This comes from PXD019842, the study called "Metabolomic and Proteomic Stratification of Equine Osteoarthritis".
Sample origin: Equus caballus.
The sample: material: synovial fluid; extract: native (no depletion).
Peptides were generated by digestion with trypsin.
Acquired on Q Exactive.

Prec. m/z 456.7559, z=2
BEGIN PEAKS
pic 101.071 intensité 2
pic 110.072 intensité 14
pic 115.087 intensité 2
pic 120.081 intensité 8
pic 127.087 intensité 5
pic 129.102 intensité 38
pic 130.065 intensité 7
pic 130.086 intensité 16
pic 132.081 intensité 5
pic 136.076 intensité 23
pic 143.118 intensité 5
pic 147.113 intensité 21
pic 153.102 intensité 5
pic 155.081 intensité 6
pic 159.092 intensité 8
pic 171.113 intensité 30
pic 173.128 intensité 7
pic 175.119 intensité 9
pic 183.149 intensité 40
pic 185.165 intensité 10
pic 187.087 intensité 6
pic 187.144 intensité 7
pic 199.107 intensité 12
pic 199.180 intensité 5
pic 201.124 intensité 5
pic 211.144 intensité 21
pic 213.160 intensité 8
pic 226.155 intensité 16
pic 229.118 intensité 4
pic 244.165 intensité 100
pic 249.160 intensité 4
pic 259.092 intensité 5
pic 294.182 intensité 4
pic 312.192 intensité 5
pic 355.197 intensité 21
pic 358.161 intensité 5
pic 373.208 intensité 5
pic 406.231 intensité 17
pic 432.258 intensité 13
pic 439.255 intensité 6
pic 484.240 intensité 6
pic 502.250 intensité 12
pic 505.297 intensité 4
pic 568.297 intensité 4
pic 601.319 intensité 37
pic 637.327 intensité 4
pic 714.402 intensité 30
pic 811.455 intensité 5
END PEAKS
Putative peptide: TPLVEEPK (prob. 99%)
Mods: none
Chemical formula: C41H69N9O14
Calculated monoisotopic mass: 911.4964 Da
Bond coverage: 7 of 7
Organism: Equus caballus
Peptide ends: one end was not made by the enzyme
Residues whose order the peaks leave open: none
Explained peaks: 129.102: y1-H2O; 130.086: y1-NH3; 147.113: y1; 171.113: a2; 183.149: int. PL-CO; 185.165: int. LV-CO; 199.107: b2; 201.124: int. VE-CO; 211.144: int. PL; 213.160: int. LV; 226.155: y2-H2O; 229.118: int. VE; 244.165: y2; 259.092: int. EE; 294.182: b3-H2O; 312.192: b3; 355.197: y3-H2O; 358.161: int. VEE; 373.208: y3; 406.231: y7²⁺; 439.255: int. PLVE; 484.240: y4-H2O; 502.250: y4; 568.297: int. PLVEE; 601.319: y5; 714.402: y6; 811.455: y7